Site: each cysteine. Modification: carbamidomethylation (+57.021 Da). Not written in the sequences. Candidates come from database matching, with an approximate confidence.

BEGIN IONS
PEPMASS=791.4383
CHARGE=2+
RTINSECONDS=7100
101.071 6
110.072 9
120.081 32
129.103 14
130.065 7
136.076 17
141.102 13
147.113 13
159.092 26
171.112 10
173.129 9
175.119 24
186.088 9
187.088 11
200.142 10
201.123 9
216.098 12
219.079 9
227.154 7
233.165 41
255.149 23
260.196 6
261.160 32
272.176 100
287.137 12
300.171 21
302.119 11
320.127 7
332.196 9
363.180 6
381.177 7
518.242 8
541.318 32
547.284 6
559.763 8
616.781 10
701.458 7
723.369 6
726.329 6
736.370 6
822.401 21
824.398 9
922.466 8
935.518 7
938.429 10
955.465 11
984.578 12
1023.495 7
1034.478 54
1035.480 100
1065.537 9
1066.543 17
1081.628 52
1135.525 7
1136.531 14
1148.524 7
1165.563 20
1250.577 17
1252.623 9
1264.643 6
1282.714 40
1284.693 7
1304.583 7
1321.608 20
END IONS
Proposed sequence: WIGGSPPADQTLVIK
How sure: 0.90
Formula: C73H116N18O21
Precursor error: +3.7 ppm
Share of listed intensity explained: 31%
Backbone bonds with an ion: 6 of 14
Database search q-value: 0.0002
Order taken from the database: W1-I2, G3-S5, P7-D9, Q10-V13
Peak identities: [(147.113, "y1"), (260.196, "y2"), (701.458, "y6"), (984.578, "y9"), (1081.628, "y10"), (541.318, "y10++"), (1282.714, "y13"), (300.171, "b2"), (129.103, "y1-H2O"), (272.176, "a2"), (381.177, "internal PPAD"), (101.071, "immonium Q"), (159.092, "immonium W")]

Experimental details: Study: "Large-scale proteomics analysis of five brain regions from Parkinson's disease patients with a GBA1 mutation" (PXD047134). The material is from Homo sapiens. Proteolytic enzyme: trypsin. Mass spectrometer: Q Exactive HF. Fragmentation method: HCD.